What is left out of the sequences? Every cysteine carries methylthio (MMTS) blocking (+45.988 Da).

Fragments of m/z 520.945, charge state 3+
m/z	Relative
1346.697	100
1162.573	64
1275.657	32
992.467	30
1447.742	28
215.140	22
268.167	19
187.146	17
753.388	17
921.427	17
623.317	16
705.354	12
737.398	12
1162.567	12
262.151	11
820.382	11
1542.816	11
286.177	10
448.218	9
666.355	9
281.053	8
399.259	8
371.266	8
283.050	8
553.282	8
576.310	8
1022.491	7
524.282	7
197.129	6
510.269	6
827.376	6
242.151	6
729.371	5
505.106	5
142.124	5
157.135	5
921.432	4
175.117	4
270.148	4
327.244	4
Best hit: LTAIGLATDEKGESR
Estimated confidence: 99%
PTMs: none
Backbone bonds with an ion: 13 of 14
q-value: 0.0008
Protein match: Polyadenylate-binding protein (Tb09.211.2150, Q38DU2)
Residues: 122-136
Taxon: Trypanosoma brucei
Order not fixed by the main ion series: G12-E13
Marked peaks: 175.117 = y1 +R, 262.151 = y2 +S, 448.218 = y4 +GE, 576.310 = y5 +K, 705.354 = y6 +E, 820.382 = y7 +D, 921.427 = y8 +T, 992.467 = y9 +A, 553.282 = y10²⁺ +L, 1162.567 = y11 +G, 1275.657 = y12 +I, 1346.697 = y13 +A, 1447.742 = y14 +T, 215.140 = b2 +LT, 286.177 = b3 +A, 399.259 = b4 +I, 197.129 = b2-H2O, 268.167 = b3-H2O, 187.146 = a2, 371.266 = a4, 242.151 = internal AIG

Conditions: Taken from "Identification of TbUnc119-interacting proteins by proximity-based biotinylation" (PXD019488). The material is from Trypanosoma brucei. Experimental condition: strain: procyclic form; material: cells; genotype: N-terminal BioID2 fusion of TbUnc119 (3HA-BioID2-TbUnc119), cumate-inducible; treatment: proximity biotinylation bait: TbUnc119; extract: streptavidin affinity-purified biotinylated proteins, on-bead trypsin digest. The proteins had been digested by trypsin. The mass spectrometer used for acquisition was TripleTOF 5600.